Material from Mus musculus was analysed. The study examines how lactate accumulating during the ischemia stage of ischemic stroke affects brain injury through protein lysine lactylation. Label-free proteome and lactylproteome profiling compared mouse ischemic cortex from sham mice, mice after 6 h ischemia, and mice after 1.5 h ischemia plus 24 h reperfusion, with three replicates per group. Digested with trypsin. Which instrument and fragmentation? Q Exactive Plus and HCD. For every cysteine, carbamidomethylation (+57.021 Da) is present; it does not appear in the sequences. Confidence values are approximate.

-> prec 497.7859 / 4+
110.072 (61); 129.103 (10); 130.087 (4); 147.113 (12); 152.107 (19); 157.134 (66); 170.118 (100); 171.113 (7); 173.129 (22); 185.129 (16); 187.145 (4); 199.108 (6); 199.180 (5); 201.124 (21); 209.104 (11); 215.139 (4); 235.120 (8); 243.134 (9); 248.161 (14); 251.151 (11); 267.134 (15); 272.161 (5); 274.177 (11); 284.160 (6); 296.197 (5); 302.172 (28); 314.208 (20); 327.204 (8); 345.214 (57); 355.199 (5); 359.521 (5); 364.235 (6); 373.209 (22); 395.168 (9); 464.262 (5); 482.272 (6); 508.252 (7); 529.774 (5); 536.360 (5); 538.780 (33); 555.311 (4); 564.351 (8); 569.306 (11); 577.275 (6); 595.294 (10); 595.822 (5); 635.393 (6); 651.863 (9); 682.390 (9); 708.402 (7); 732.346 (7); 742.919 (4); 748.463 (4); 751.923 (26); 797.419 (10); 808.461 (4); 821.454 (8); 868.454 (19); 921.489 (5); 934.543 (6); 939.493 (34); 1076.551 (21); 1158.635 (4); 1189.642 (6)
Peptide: SK[hydroxyisobutyryl]ALSLLLHAADISHPTK
Probability correct: 90%
PTMs: hydroxyisobutyrylation on K2
Molecular formula: C89H150N24O27
Calculated monoisotopic mass: 1987.1102 Da
Matched intensity: 74%
Bond coverage: 16 of 17
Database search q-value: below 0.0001
Protein match: Dual specificity calcium/calmodulin-dependent 3',5'-cyclic nucleotide phosphodiesterase 1B (Pde1b, Q01065)
Protein positions: 358-375
Fragment assignments: 110.072 immonium H, 129.103 y1-18, 130.087 y1-17, 147.113 y1, 157.134 int(AL-28), 171.113 int(PT-28), 173.129 int(LS-28), 185.129 int(AL), 199.108 int(PT), 201.124 int(LS), 209.104 int(HA), 235.120 int(HP), 248.161 y2, 251.151 int(LH), 272.161 int(ALS), 274.177 a2, 284.160 b2-18, 296.197 int(LSL-18), 302.172 b2, 314.208 int(LSL), 327.204 y3-18, 345.214 y3, 355.199 b3-18, 359.521 y10(3+), 364.235 int(LLH), 373.209 b3, 395.168 int(HAAD), 464.262 y4-18, 482.272 y4, 529.774 y10-18(2+), 538.780 y10(2+), 555.311 b5-18, 569.306 y5, 651.863 y12(2+), 682.390 y6, 708.402 y13(2+), 742.919 y14-18(2+), 751.923 y14(2+), 797.419 y7, 808.461 y15(2+), 868.454 y8, 921.489 y9-18, 939.493 y9, 1076.551 y10, 1189.642 y11